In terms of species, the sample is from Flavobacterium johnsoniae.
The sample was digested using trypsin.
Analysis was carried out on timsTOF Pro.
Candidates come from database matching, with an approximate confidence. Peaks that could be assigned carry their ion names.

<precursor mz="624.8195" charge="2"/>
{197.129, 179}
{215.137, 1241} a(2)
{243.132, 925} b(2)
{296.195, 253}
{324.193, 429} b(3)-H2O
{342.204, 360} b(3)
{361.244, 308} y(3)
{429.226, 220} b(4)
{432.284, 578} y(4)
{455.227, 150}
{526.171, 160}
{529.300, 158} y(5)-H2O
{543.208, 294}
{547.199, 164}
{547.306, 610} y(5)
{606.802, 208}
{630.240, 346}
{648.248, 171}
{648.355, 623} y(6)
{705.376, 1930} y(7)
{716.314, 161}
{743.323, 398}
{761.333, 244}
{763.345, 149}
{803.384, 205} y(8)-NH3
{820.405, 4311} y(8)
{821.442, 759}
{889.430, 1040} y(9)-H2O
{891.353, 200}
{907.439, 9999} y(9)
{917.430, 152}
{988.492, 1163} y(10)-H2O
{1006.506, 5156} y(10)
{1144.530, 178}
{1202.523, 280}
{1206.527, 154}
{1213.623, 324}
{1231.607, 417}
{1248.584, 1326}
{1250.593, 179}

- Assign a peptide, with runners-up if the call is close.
  ELVSN(deam)GTDATLK
P(correct): 0.99
Not ruled out: none close